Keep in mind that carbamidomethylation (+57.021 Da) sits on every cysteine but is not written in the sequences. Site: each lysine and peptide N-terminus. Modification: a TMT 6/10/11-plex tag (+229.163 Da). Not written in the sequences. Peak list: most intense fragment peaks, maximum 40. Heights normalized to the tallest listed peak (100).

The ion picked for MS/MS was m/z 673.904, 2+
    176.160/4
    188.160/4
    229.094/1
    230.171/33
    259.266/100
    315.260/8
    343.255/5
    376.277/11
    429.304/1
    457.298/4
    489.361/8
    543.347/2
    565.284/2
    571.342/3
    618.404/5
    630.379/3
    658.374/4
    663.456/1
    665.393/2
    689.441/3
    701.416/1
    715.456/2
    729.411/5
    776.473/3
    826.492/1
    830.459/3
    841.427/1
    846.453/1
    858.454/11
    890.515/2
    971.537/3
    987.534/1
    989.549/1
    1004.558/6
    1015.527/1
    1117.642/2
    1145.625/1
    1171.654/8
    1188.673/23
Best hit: INNSAELK (firm)
Chemical formula: C53[13C]8H105N13[15N]2O18; Theoretical neutral mass: 1345.7971 Da; Matched intensity: 46%; Backbone bonds with an ion: 7 of 7; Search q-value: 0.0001; Protein match: General stress protein 26 (ydaG, P80238); Observed mass: 1345.793 Da; Order taken from the database: none
Assignments:
    176.160/4 n/a
    188.160/4 n/a
    229.094/1 n/a
    230.171/33 cleaved tag
    259.266/100 n/a
    315.260/8 a_1
    343.255/5 b_1
    376.277/11 y_1
    429.304/1 a_2
    457.298/4 b_2
    489.361/8 y_2
    543.347/2 a_3
    565.284/2 n/a
    571.342/3 b_3
    618.404/5 y_3
    630.379/3 a_4
    658.374/4 b_4
    663.456/1 n/a
    665.393/2 p-NH3++
    689.441/3 y_4
    701.416/1 a_5
    715.456/2 n/a
    729.411/5 b_5
    776.473/3 y_5
    826.492/1 n/a
    830.459/3 a_6
    841.427/1 b_6-NH3
    846.453/1 n/a
    858.454/11 b_6
    890.515/2 y_6
    971.537/3 b_7
    987.534/1 y_7-NH3
    989.549/1 n/a
    1004.558/6 y_7
    1015.527/1 n/a
    1117.642/2 n/a
    1145.625/1 n/a
    1171.654/8 n/a
    1188.673/23 n/a

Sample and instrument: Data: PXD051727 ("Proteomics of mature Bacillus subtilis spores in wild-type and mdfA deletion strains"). The specimen is from Bacillus subtilis PY79. Experimental condition: strain: PY79; material: mature spores; extract: high pH reversed-phase peptide fraction; fraction: 4. The sample was digested using trypsin. Note that the instrument was Orbitrap Fusion.